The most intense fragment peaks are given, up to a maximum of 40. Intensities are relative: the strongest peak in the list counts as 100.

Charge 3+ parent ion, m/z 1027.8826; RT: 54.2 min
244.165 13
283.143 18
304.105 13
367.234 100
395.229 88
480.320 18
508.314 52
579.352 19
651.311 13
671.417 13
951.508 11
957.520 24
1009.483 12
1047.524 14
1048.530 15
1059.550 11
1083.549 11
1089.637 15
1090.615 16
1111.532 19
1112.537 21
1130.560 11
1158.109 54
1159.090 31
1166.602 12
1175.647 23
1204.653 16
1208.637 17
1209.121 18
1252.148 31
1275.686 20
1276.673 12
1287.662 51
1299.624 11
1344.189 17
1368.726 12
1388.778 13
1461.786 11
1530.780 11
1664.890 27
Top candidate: [Gln->pyro-Glu]-QLGIIASTPTSEHVFELADFATVLKDAPK
Certainty: 0.90
Mods: cyclisation to pyroglutamate on the N-terminus | Monoisotopic mass: 3080.6070 Da | Precursor error: +6.1 ppm | Cleavages seen: 12 of 28 | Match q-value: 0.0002 | Order not fixed by the main ion series: Q1-I4, P9-V14, F15-E16, F20-V23, L24-A27, P28-K29
Marked peaks: 244.165 y2, 671.417 y6, 1089.637 y10, 1204.653 y11, 1275.686 y12, 1388.778 y13, 1664.890 y15, 1158.109 y21(2+), 1208.637 y22(2+), 1252.148 y23(2+), 1287.662 y24(2+), 1344.189 y25(2+), 395.229 b4, 508.314 b5, 579.352 b6, 651.311 b13-NH3(2+), 367.234 a4, 480.320 a5

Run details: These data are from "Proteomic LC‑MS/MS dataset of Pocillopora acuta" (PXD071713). Sampled organism(s): Pocillopora acuta. Digestion of the proteins employed trypsin. Instrument used: Q Exactive HF. Fragmentation used: HCD.